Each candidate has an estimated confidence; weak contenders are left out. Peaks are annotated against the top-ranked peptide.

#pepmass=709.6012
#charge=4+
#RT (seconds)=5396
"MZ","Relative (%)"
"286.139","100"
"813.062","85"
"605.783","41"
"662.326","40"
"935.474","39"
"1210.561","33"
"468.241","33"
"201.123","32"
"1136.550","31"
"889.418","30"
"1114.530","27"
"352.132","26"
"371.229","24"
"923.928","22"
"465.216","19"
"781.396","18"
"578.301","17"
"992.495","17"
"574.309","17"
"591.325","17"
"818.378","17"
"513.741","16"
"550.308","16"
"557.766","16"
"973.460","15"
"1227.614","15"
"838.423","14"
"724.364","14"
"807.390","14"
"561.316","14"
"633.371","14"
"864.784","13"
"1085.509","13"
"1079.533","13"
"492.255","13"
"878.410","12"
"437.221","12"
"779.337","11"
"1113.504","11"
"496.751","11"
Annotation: b3 at 286.139 | y21+++ at 813.062 | y10++ at 605.783 | y11++ at 662.326 | y10 at 1210.561 | y7 at 889.418 | y15++ at 923.928 | y4 at 574.309 | int PAVSHV at 591.325 | y6 at 818.378 | y8++ at 513.741 | y16++ at 973.460 | y18++ at 1085.509 | int PAVSH at 492.255 | y9 at 1113.504
Assignment: GLDIPAVSHVFNFDLPSHAEDYVHR (prob. 99%)
Elemental formula: C129H187N35O38
Mass error: -0.7 ppm
Explained intensity: 50%
Backbone bonds with an ion: 12 of 24
From protein: DEAD-box ATP-dependent RNA helicase RhpA (DI616_04100, A0A533I9Z8)
Protein positions: 315-339
Precursor neutral mass: 2834.376 Da
Order taken from the database: G1-D3, P5-V7, S8-H9, F11-D14, E20-D21, Y22-R25

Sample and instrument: Source species: Paracoccus denitrificans SD1. Recorded for this sample: material: cells. Proteins were subjected to digestion with trypsin. Instrument: Orbitrap Exploris 480, HCD.